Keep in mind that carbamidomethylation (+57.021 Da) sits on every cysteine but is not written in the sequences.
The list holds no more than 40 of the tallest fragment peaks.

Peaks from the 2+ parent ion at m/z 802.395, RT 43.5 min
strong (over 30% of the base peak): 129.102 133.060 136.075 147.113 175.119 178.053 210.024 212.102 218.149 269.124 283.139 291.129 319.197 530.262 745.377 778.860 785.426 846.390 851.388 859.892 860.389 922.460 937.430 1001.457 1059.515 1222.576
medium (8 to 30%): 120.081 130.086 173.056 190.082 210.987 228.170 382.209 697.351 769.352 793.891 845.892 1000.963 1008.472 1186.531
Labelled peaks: 147.113 is y1, 218.149 is y2, 319.197 is y3, 922.460 is y10, 1059.515 is y11, 530.262 is y11++, 1222.576 is y12, 745.377 is y15++, 212.102 is b2, 269.124 is b3, 382.209 is b4, 1186.531 is b12, 129.102 is y1-H2O, 130.086 is y1-NH3, 793.891 is prec-NH3++, 120.081 is F immonium, 136.075 is Y immonium
Rank 1: NPGLYHGGDFAGVTAK (0.99)
Elemental formula: C72H106N20O22
Calculated mass: 1602.7791 Da
Bond coverage: 10 of 15
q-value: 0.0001

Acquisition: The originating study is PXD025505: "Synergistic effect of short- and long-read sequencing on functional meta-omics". The protease used was trypsin. Note that the instrument was Q Exactive HF.